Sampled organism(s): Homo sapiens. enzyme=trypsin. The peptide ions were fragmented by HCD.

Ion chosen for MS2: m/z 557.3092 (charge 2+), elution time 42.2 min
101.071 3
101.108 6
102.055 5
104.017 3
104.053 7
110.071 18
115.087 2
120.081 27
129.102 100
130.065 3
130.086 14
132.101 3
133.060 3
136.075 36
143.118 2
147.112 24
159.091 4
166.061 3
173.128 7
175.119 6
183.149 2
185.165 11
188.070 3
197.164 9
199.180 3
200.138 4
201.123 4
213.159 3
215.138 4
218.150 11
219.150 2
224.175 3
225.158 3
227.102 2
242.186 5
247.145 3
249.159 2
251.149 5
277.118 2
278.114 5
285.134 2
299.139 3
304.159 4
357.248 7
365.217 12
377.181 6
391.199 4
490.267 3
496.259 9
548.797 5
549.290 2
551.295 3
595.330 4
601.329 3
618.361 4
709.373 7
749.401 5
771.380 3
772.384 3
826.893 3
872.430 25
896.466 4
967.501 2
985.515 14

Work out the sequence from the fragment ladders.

For the precursor at m/z 557.3092 in charge state 2+, the neutral mass is 1112.604 Da.

From the C-terminus, the y series, with water plus one proton (19.018) as its origin:
y1 147.112: +128.094 = K
y2 218.150: +71.038 = A
y3 365.217: +147.067 = F
y4 496.259: +131.042 = M
y5 595.330: +99.071 = V
y6 709.373: +114.043 = N
y7 872.430: +163.057 = Y
y8 985.515: +113.085 = L/I
Spacing between the final y ion and MH+: 128.10 = K

b series, read from the N-terminus, beginning at a proton (1.007):
b2 242.186: +241.179 = a gap that fits K + L/I (order open)
b ion 618.361: +376.175 = an open gap
b ion 749.401: +131.040 = M
b ion 896.466: +147.065 = F
b ion 967.501: +71.035 = A
Delta (MH+ - H2O - last b): 128.10 = K

Peptide match KLYNVMFAK; calc. mass 1112.605 Da. The mass differences alone cannot distinguish L from I.

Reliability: very high, 99%
Ion assignments: 101.108 a1 | 104.053 immonium M | 120.081 immonium F | 129.102 y1-H2O | 130.086 y1-NH3 | 136.075 immonium Y | 147.112 y1 | 200.138 y2-H2O | 201.123 y2-NH3 | 218.150 y2 | 224.175 b2-H2O | 225.158 b2-NH3 | 242.186 b2 | 278.114 YN internal | 365.217 y3 | 377.181 YNV internal | 391.199 LYN internal | 490.267 LYNV internal | 496.259 y4 | 548.797 precursor-NH3++ | 595.330 y5 | 601.329 b5-NH3 | 618.361 b5 | 709.373 y6 | 749.401 b6 | 872.430 y7 | 896.466 b7 | 967.501 b8 | 985.515 y8